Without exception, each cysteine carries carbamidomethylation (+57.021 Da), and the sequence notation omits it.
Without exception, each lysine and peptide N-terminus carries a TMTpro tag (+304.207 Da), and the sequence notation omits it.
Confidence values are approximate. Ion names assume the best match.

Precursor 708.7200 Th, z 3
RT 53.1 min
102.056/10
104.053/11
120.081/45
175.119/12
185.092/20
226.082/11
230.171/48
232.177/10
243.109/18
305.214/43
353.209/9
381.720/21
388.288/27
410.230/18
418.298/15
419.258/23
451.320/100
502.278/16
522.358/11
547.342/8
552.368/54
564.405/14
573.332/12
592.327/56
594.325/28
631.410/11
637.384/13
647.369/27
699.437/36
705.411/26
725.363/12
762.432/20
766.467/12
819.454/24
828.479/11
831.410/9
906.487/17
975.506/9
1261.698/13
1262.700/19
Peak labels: y1 = 451.320 | b3 = 592.327 | y2 = 552.368 | F immonium = 120.081 | cleaved tag = 305.214 | y3 = 699.437 | b4 = 705.411 | b6 = 819.454 | b5 = 762.432 | b7 = 906.487 | y4 = 828.479 | E immonium = 102.056 | b8-18 = 975.506
What it could be:
#1 TADLGGSSTTTEFTK [90%]
Modifications: only the fixed ones
Formula: C79[13C]14H152N18[15N]4O33
Intensity explained: 50%
Bond coverage: 9 of 14
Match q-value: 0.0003
Neutral mass: 2123.138 Da
Order not fixed by the main ion series: T1-D3, S8-T11

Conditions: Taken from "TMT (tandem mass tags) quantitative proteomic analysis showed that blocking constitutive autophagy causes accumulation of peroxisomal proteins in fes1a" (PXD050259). In terms of species, the sample is from Arabidopsis thaliana. Experimental condition: material: seedlings; medium: MS solid medium. The peptides come from proteins digested with trypsin. Fragmentation was carried out by HCD, with Q Exactive HF as the instrument.